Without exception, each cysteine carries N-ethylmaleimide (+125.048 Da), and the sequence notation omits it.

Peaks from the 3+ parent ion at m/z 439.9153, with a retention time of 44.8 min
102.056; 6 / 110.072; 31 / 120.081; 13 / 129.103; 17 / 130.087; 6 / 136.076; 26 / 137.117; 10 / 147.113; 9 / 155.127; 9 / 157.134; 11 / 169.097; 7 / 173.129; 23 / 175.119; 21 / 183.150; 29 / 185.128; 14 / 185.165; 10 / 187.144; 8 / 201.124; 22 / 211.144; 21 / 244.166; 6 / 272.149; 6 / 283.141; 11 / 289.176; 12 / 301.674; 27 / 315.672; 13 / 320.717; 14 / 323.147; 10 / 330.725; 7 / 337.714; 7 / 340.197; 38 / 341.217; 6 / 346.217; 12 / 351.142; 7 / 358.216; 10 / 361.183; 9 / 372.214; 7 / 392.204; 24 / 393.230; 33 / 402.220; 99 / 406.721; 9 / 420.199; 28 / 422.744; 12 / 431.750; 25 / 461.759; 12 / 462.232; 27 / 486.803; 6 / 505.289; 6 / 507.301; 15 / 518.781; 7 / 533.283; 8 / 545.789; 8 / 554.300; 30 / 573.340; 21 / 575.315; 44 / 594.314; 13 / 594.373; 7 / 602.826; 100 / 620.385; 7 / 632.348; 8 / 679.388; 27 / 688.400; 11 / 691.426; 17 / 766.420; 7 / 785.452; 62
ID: LPANHPLLTGQ(deam)R
P(correct): 98%
Mods: deamidation on Q11; Molecular formula: C58H96N18O17; Error: +3.0 ppm; Share of listed intensity explained: 55%; Backbone bonds with an ion: 10 of 11; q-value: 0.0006; From protein: V-type proton ATPase catalytic subunit A isoform 2 (Vha68-2, Q27331); Location: 218-229; Residues the ladder does not order: G10-Q11
Fragment assignments: 175.119 is y1, 361.183 is y3, 462.232 is y4, 575.315 is y5, 688.400 is y6, 785.452 is y7, 393.230 is y7(2+), 461.759 is y8(2+), 518.781 is y9(2+), 554.300 is y10(2+), 602.826 is y11(2+), 402.220 is y11(3+), 211.144 is b2, 533.283 is b5, 315.672 is b6(2+), 372.214 is b7(2+), 545.789 is y10-17(2+), 594.314 is y11-17(2+), 183.150 is a2, 505.289 is a5, 169.097 is int PA, 283.141 is int PAN, 323.147 is int ANH, 420.199 is int PANH, 110.072 is imm. H

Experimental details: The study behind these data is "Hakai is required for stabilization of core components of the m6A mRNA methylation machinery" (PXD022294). The sample was sourced from Drosophila melanogaster. Experimental condition: strain: S2R+; material: cells; silac mix: Hakai knockdown (heavy) vs lacZ control knockdown (light), forward. The peptides result from digestion with trypsin. Precursors were fragmented using HCD; instrument: Q Exactive Plus.